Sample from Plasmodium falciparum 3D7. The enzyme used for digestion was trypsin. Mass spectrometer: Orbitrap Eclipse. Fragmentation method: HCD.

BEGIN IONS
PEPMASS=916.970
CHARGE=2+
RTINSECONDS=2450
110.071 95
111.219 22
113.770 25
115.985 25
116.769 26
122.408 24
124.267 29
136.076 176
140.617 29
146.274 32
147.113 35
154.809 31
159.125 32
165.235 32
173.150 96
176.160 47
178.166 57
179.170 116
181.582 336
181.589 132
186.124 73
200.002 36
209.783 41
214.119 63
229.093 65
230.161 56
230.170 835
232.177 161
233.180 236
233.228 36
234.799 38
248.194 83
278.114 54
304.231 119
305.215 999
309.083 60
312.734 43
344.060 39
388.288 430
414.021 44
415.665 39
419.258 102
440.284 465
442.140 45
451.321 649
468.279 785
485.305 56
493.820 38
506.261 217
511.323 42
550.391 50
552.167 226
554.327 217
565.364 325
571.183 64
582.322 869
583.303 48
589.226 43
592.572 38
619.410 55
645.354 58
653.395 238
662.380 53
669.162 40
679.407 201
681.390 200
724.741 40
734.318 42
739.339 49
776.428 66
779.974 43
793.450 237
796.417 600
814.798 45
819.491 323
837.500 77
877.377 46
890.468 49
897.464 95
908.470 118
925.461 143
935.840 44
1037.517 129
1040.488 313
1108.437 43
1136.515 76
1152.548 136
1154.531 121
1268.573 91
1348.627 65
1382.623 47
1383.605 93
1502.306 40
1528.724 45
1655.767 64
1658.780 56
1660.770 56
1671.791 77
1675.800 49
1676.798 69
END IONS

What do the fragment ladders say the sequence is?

Precursor (2+) at m/z 916.970: neutral mass 1831.925 Da.

Series: y; read from: C-terminus; start: water plus a proton (19.018):
y1 451.321: +432.303 = K(+304.21)
y2 565.364: +114.043 = N
y3 679.407: +114.043 = N
y4 793.450: +114.043 = N
y5 908.470: +115.020 = D
y6 1037.517: +129.047 = E
y7 1152.548: +115.031 = D
From the last y ion to the intact peptide (MH+): 680.38 = a stretch of undetermined residues

b series, N-terminal residue first, counted from a proton (1.007):
b1 468.279: +467.272 = Y with the terminal +304.21
b2 582.322: +114.043 = N
b3 681.390: +99.068 = V
b4 796.417: +115.027 = D
b5 925.461: +129.044 = E
b6 1040.488: +115.027 = D
b7 1154.531: +114.043 = N
b8 1268.573: +114.042 = N
b9 1382.623: +114.050 = N
From the end of the b ladder to the whole peptide (MH+, less water): 432.30 = K(+304.21)

Sequence matched: [TMTpro]-YNVDEDNNNK[TMTpro] (theoretical mass 1831.920 Da).

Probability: 99%
Peaks accounted for: {"immonium Y": 136.076, "int(NV-28)": 186.124, "int(NV)": 214.119, "int(NN)": 229.093, "cleaved tag": 305.215, "a1": 440.284, "y1": 451.321, "b1": 468.279, "a2": 554.327, "y2": 565.364, "b2": 582.322, "a3": 653.395, "y3-17": 662.380, "y3": 679.407, "b3": 681.390, "y4-17": 776.428, "y4": 793.450, "b4": 796.417, "y5-18": 890.468, "a5": 897.464, "y5": 908.470, "b5": 925.461, "y6": 1037.517, "b6": 1040.488, "b7-18": 1136.515, "y7": 1152.548, "b7": 1154.531, "b8": 1268.573, "y9-17": 1348.627, "b9": 1382.623}